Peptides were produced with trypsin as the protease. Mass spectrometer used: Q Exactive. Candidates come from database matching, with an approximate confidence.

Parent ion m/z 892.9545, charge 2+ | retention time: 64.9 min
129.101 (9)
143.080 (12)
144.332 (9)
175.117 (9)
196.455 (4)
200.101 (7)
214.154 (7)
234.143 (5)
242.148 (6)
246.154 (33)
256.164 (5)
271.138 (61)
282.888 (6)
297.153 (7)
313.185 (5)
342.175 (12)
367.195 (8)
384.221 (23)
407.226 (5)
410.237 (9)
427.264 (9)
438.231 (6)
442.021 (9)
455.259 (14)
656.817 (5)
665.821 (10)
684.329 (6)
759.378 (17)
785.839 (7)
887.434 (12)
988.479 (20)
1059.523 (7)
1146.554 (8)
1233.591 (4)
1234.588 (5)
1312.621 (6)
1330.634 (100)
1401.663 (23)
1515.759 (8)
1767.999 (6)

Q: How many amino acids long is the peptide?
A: Residues: 19.

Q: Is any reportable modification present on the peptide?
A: No, nothing to report.

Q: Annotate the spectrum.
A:
1330.63	y14
271.14	b3
246.15	y2
1401.66	y15
384.22	b4
988.48	y10
759.38	y7
455.26	b5
887.43	y9
143.08	b2
665.82	y14 2+
175.12	y1
427.26	a5
410.24	int. QIAP
1146.55	y12
367.20	b4-NH3
1059.52	y11
200.10	int. AQ
214.15	int. QI-CO
297.15	int. GAPA
242.15	int. QI
1312.62	y14-H2O
438.23	b5-NH3
1234.59	y13 13C
313.19	int. AQI
656.82	y14-H2O 2+
1233.59	y13

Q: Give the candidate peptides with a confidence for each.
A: AAQIAPSSATGAPAVMDAR 99%

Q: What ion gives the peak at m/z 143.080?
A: Identity of m/z 143.080: b2 - the first 2 residues (AA), charge 1+.

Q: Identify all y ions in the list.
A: y1, y2, y7, y9, y10, y11, y12, y13, y14 and y15.

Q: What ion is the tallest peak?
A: What appears at m/z 1330.634 is y14, namely the last 14 residues (PSSATGAPAVMDAR), charge 1+.

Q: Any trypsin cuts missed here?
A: None were missed.